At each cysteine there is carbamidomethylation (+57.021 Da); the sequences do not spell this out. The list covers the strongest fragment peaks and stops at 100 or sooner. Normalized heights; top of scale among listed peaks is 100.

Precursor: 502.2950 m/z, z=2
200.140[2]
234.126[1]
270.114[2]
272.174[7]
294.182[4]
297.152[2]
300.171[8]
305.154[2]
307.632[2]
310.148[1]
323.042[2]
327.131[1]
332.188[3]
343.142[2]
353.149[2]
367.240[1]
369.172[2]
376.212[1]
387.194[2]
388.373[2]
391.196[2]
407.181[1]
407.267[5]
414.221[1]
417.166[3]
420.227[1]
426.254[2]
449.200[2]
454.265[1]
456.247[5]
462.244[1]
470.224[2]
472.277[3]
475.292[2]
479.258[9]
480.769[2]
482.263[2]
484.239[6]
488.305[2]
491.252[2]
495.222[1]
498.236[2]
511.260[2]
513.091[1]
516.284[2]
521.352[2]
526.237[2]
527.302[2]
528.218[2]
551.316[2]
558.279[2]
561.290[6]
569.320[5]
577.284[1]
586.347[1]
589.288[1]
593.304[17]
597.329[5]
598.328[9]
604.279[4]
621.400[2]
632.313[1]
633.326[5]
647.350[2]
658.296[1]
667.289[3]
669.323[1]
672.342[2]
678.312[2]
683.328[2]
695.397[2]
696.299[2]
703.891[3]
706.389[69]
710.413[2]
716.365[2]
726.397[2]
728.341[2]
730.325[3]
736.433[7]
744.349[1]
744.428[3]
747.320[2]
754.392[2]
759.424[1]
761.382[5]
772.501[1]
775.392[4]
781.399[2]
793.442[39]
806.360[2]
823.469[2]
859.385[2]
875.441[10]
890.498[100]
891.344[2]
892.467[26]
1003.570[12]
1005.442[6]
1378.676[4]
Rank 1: LPGDTLIFK, probability 99%
Modified residues: none; Monoisotopic mass: 1002.5750 Da; Error: +0.5 ppm; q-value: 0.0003; Peptide ends: one end was not made by the enzyme; Order not fixed by the main ion series: F8-K9
Ion assignments: 294.182 -> y2, 407.267 -> y3, 621.400 -> y5, 736.433 -> y6, 793.442 -> y7, 890.498 -> y8, 484.239 -> b5, 597.329 -> b6, 710.413 -> b7, 456.247 -> a5, 475.292 -> internal-TLIF

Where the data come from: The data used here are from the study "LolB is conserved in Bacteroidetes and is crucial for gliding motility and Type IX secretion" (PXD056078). Taxon: Flavobacterium johnsoniae. Peptides were generated by digestion with trypsin. What were the spectra measured on? timsTOF Pro.